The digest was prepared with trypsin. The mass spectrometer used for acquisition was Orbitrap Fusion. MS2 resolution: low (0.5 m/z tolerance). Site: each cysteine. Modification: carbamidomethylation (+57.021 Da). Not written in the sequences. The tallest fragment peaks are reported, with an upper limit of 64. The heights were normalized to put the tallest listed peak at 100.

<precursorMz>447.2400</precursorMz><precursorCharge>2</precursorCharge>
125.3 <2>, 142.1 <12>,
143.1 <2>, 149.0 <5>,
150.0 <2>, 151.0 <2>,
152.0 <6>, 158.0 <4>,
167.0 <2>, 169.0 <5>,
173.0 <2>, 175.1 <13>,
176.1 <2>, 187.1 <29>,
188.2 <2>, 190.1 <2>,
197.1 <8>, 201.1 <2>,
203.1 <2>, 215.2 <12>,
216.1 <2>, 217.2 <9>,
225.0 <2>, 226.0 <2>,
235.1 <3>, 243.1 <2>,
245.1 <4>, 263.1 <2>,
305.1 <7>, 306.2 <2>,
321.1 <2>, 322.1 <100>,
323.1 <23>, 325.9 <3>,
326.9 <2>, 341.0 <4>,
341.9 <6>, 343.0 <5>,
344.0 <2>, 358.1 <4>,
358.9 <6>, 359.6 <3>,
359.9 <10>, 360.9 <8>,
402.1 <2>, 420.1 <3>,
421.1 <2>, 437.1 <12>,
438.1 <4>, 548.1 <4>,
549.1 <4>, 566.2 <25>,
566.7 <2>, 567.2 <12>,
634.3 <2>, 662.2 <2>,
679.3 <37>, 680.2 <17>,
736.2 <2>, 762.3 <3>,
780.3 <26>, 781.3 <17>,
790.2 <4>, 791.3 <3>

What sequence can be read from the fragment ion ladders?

The neutral mass of the precursor (m/z 447.2400, 2+) is 892.465 Da.

The y ladder begins at 19.018 (water plus a proton) and is read from the C-terminus:
y1 175.1: +156.1 = R
y2 322.1: +147.0 = F
y3 437.1: +115.0 = D
y4 566.2: +129.1 = E
y5 679.3: +113.1 = L/I
y6 780.3: +101.0 = T
Last y -> MH+ (whole peptide): 113.2 = L/I

The matched sequence, LTIEDFR, has a theoretical mass of 892.465 Da. The steps do not tell L from I, so the letters chosen there are not shown by the ladders.

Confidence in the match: high
Ions assigned: 175.1 (y1 +R), 322.1 (y2 +F), 437.1 (y3 +D), 566.2 (y4 +E), 679.3 (y5 +I), 780.3 (y6 +T), 215.2 (b2 +LT), 158.0 (y1-NH3), 305.1 (y2-NH3), 420.1 (y3-NH3), 548.1 (y4-H2O), 762.3 (y6-H2O), 197.1 (b2-H2O), 187.1 (a2), 680.2 (y5 iso1), 781.3 (y6 iso1)